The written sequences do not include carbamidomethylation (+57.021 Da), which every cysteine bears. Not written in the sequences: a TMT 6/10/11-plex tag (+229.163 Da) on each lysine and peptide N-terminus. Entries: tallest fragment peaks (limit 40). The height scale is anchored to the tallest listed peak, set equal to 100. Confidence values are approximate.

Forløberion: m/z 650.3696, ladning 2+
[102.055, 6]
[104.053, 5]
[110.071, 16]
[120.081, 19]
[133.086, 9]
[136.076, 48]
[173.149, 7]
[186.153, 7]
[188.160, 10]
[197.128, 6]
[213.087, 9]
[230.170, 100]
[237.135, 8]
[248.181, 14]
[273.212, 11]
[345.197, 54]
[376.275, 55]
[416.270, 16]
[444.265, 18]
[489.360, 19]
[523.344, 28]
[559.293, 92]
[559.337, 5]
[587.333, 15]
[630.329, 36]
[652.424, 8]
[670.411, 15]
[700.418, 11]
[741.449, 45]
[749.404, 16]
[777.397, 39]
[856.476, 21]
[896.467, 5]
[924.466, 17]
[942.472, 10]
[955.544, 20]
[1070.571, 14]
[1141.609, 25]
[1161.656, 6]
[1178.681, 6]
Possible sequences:
1. DVDAFFK - confident
Elemental formula: C56[13C]8H96N10[15N]2O16 | Error: -2.3 ppm | Share of listed intensity explained: 68% | Bond coverage: 6 of 6 | Observed mass: 1298.725 Da
Assigned peaks: 120.081 = imm F; 230.170 = intact tag; 345.197 = b1; 376.275 = y1; 416.270 = a2; 444.265 = b2; 523.344 = y2; 559.293 = b3; 630.329 = b4; 670.411 = y3; 741.449 = y4; 749.404 = a5; 777.397 = b5; 856.476 = y5; 896.467 = a6; 924.466 = b6; 955.544 = y6

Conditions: The sample material stems from Staphylococcus aureus. Recorded for this sample: tmt mix: ticagrelor doses and temperatures (2D thermal proteome profiling). Proteins were subjected to digestion with trypsin. Mass spectrometer: Q Exactive.